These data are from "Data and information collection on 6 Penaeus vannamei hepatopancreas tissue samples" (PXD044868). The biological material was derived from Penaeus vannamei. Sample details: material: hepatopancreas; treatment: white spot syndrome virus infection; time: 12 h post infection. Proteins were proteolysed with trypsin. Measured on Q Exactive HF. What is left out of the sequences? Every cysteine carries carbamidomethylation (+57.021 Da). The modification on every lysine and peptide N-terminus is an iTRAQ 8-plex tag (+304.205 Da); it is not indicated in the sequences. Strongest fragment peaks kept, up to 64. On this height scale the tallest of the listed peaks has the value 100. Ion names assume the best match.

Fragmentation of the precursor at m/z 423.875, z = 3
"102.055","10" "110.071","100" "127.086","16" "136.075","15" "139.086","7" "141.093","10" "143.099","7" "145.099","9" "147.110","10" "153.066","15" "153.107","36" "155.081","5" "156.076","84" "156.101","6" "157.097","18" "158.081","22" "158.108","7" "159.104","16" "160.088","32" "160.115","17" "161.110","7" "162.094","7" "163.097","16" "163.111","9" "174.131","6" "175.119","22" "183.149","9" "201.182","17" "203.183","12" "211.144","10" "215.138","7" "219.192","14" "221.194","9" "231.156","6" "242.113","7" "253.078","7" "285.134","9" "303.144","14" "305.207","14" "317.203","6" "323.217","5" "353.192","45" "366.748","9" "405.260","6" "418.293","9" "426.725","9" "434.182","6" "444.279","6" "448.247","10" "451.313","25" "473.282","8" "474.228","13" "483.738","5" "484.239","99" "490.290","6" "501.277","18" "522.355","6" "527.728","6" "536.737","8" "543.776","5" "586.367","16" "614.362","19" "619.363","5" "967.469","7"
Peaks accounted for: y1 +H at 156.076 | y2 +F at 303.144 | b1 2+ +R at 231.156 | b3 2+ +ED at 353.192 | b4 2+ +F at 426.725 | b5 +D at 967.469 | b5 2+ at 484.239 | y2-H2O at 285.134 | immonium E at 102.055 | immonium H at 110.071 | cleaved tag at 305.207
Proposed peptide: REDFDFH - probable
Modified residues: only the fixed ones; Elemental formula: C50[13C]7H80N15[15N]O17; Share of listed intensity explained: 40%; Backbone bonds with an ion: 5 of 6; Source protein: Putative aminopeptidase W07G4.4 (C7M84_016655, A0A3R7M2D5); Organism: Penaeus vannamei; Precursor neutral mass: 1268.603 Da; Termini: one end was not made by the enzyme; Order not fixed by the main ion series: E2-D3